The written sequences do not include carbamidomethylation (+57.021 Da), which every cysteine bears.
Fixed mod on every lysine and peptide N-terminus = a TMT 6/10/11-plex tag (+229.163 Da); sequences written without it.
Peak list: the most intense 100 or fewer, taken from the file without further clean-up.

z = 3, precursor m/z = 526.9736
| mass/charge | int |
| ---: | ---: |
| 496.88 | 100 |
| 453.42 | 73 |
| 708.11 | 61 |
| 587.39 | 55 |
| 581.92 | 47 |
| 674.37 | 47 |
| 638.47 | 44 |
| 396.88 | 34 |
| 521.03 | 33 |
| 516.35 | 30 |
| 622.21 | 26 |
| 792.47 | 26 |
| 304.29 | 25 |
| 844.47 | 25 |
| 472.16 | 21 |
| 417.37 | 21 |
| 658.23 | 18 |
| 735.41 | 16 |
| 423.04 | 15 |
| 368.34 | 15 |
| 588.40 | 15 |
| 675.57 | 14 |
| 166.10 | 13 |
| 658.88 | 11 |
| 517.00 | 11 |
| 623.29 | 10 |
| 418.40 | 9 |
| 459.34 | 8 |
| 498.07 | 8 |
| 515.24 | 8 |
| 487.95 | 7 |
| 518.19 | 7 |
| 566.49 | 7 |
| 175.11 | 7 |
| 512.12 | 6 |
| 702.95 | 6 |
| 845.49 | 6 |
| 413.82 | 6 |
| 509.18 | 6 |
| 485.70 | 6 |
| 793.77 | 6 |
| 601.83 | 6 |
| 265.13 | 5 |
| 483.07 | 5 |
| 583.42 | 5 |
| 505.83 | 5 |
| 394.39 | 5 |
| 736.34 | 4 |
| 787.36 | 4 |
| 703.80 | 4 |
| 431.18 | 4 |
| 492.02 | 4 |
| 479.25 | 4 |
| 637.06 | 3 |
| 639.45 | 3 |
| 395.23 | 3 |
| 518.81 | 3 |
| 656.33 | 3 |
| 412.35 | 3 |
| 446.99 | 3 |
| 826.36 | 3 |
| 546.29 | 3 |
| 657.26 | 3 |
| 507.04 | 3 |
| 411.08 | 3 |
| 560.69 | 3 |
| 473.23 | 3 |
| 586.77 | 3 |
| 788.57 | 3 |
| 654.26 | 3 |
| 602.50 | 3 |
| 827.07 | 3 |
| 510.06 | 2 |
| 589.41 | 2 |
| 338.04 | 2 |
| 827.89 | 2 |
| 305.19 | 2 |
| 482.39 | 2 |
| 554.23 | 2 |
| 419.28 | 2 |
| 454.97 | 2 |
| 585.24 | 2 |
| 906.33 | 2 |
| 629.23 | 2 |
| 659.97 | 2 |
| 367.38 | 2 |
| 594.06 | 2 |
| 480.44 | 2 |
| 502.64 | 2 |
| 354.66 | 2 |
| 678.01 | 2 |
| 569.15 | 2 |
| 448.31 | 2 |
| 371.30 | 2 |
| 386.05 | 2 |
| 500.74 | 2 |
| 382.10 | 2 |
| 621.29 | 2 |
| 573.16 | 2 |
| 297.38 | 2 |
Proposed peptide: SAAYIGLSGLLER
Confidence: high
Calculated mass: 1577.8980 Da
Error: +0.6 ppm
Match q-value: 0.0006
Protein: Uncharacterized protein (PAPYR_804, A0ABQ8UXD9)
Species: Paratrimastix pyriformis
Termini: one end was not made by the enzyme
Order not fixed by the main ion series: S1-A3, G9-L10
Fragment annotation:
175.11 → y1
304.29 → y2
368.34 → b5++
396.88 → b6++
417.37 → y3
423.04 → y8++
453.42 → b7++
459.34 → b3
496.88 → b8++
516.35 → b9-H2O++
521.03 → prec-H2O+++
581.92 → b10++
587.39 → y5
588.40 → y5 isotope
622.21 → b4
623.29 → b4 isotope
638.47 → b11++
674.37 → y6
735.41 → b5
736.34 → b5 isotope
792.47 → b6
844.47 → y8
845.49 → y8 isotope

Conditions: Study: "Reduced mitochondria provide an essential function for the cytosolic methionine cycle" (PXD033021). In terms of species, the sample is from Paratrimastix pyriformis. Recorded for this sample: material: cells; tmt channels: differential centrifugation subcellular fractions (LOPIT). Protease used: trypsin. Data were collected with CID fragmentation on Orbitrap Fusion. MS2 resolution: low (0.5 m/z tolerance).